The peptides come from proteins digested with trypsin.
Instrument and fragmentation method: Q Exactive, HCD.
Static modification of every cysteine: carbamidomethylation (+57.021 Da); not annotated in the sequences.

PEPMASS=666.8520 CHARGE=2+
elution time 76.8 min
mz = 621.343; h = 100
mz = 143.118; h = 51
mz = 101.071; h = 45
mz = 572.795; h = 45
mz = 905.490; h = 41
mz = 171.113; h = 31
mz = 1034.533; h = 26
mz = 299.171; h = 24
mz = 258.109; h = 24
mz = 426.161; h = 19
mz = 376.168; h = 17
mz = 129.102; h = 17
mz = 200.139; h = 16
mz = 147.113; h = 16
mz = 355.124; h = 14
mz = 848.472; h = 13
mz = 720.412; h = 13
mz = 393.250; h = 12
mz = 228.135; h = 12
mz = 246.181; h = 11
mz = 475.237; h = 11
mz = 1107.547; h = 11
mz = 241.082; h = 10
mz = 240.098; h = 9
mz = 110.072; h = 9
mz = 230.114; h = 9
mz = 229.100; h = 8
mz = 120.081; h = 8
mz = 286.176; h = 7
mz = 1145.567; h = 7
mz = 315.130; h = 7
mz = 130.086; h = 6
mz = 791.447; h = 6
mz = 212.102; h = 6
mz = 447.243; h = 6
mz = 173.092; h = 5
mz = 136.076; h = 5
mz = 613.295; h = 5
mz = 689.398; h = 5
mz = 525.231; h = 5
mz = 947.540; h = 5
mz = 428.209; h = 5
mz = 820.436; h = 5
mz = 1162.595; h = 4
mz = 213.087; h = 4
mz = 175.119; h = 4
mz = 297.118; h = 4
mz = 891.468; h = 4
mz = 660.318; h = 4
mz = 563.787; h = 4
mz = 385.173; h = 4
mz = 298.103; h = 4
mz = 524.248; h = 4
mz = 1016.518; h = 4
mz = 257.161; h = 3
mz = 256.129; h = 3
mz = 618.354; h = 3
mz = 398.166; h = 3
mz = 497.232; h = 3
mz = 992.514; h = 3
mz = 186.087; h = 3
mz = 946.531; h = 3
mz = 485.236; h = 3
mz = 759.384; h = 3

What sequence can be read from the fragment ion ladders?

The precursor m/z of 666.8520 at charge 2+ translates to a neutral mass of 1331.689 Da.

y series, C-terminal end first, starting from the mass of water plus a proton (19.018):
y1 147.113: +128.095 = K
y2 246.181: +99.068 = V
y3 393.250: +147.069 = F
y5 621.343: +228.093 = a gap (could be D + L/I, or E + V, or M + P, or N + N, in either order)
y6 720.412: +99.069 = V
y7 791.447: +71.035 = A
y8 848.472: +57.025 = G
y9 905.490: +57.018 = G
y10 1034.533: +129.043 = E
y11 1162.595: +128.062 = Q
From the last y ion to the whole peptide (MH+): 170.10 = a gap (could be A + V, or G + L/I, in either order)

b ions, from the N-terminus, starting at a proton (1.007):
b2 171.113: +170.106 = a gap (could be A + V, or G + L/I, in either order)
b3 299.171: +128.058 = Q
b? 485.236: +186.065 = a gap (could be W, or A + D, or E + G, in either order)
b? 613.295: +128.059 = a gap (could be Q, or A + G, in either order)

The steps fix <170.106>QEGGAV<228.093>FVK, where a mass stands for residues that they leave open.

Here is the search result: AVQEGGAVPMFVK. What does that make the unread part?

- AV: calculated 170.106, observed 170.106
- PM: calculated 228.093, observed 228.093
The peptide's calculated mass is 1331.691 Da.

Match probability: 0.99
Fragment assignments: y5 (621.34); a2 (143.12); imm Q (101.07); y11-H2O²⁺ (572.80); y9 (905.49); b2 (171.11); y10 (1034.53); b3 (299.17); int(QE) (258.11); int(PMF) (376.17); y1-H2O (129.10); int(VQ-CO) (200.14); y1 (147.11); y8 (848.47); y6 (720.41); y3 (393.25); int(VQ) (228.14); y2 (246.18); int(VPMF) (475.24); int(QE-H2O) (240.10); int(QE-CO) (230.11); int(PM) (229.10); imm F (120.08); y11-NH3 (1145.57); int(QEG) (315.13); y1-NH3 (130.09); y7 (791.45); b7 (613.30); b6-NH3 (525.23); y11 (1162.60); int(QEG-H2O) (297.12); b6-H2O (524.25); y10-H2O (1016.52); int(GGA) (186.09); b5 (485.24)